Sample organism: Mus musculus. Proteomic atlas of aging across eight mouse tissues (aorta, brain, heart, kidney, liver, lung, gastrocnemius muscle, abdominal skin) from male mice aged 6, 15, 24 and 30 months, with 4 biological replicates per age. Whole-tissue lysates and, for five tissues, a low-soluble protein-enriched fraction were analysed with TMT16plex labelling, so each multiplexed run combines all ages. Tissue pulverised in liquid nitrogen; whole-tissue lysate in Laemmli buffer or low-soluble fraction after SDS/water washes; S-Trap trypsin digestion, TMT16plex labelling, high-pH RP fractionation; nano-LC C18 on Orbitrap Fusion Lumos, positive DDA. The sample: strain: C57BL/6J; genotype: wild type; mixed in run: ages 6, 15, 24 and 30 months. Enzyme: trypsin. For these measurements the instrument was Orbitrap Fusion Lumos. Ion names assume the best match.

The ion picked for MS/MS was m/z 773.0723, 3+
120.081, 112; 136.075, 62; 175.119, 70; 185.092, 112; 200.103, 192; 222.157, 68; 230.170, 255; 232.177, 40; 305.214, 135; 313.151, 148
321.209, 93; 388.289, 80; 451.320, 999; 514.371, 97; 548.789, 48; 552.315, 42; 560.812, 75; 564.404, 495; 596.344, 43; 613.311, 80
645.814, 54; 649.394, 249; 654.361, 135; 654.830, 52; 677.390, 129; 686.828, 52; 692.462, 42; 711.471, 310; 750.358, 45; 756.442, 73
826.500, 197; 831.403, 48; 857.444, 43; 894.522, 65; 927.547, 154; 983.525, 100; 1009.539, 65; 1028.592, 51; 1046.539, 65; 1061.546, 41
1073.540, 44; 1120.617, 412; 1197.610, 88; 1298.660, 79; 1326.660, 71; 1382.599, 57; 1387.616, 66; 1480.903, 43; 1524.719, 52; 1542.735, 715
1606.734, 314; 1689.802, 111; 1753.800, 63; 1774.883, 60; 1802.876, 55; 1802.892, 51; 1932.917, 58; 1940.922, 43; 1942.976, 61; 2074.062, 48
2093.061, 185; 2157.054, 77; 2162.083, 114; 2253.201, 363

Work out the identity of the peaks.
y1 451.320, y2 564.404, y3 711.471, y4 826.500, y5 927.547, y6 1028.592, b3 677.390, b12 1606.734, b13 1753.800, b10-CH4SO 1326.660, b10-H2O^2 686.828, b12-CH4SO 1542.735, b13-CH4SO 1689.802, b14-CH4SO 1802.892, a3 649.394, immonium F 120.081, immonium Y 136.075, cleaved tag 305.214

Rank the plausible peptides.
1. (+304.21)-TRDM(+15.99)GGYSTTTDFIK(+304.21), 0.99

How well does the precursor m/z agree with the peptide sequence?
Calculated m/z: 773.0712; error: +1.5 ppm.